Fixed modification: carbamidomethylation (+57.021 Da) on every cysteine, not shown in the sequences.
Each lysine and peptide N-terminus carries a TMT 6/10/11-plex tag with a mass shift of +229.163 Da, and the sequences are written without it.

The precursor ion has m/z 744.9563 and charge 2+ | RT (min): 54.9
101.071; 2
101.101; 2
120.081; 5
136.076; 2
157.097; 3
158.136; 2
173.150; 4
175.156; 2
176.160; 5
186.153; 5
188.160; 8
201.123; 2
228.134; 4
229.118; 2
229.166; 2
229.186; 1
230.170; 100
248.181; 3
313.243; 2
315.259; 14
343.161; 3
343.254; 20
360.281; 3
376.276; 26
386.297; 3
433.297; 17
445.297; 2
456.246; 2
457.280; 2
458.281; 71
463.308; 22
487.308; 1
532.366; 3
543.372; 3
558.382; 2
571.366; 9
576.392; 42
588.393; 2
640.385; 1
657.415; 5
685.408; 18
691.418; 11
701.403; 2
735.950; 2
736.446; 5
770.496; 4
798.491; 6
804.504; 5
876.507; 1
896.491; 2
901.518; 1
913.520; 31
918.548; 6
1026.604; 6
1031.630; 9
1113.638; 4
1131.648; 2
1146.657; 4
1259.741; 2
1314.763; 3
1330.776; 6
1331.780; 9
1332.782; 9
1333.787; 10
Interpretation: LDLNLDLSK
Estimated confidence: high, 99%
Mods: only the fixed ones | Calculated mass: 1487.8965 Da | Precursor mass error: +1.0 ppm | Bond coverage: 8 of 8 | Organism: Mus musculus | Neutral mass: 1487.898 Da | Order not fixed by the main ion series: none
Identified fragments:
mz,ion
201.123,internal LS
228.134,internal LN
229.118,internal DL
230.170,intact tag
315.259,a1
343.161,internal DLN
343.254,b1
376.276,y1
445.297,y2-H2O
456.246,internal DLNL
458.281,b2
463.308,y2
543.372,a3
558.382,y3-H2O
571.366,b3
576.392,y3
657.415,a4
685.408,b4
691.418,y4
735.950,prec-H2O(2+)
736.446,prec-NH3(2+)
770.496,a5
798.491,b5
804.504,y5
896.491,b6-NH3
901.518,y6-NH3
913.520,b6
918.548,y6
1026.604,b7
1031.630,y7
1113.638,b8
1146.657,y8

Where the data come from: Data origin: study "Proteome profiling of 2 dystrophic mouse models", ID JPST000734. organism=Mus musculus. Conditions of this sample: strain: C57BL/6 background; material: tibialis anterior muscle; health: mixed: healthy and Duchenne muscular dystrophy models; time: 80 weeks of age; multiplexed genotypes: wild type, mdx, mdx52 (3 mice each); fraction: IEF fraction 25. Digestion protease: trypsin. Mass spectrometer Q Exactive, fragmentation HCD.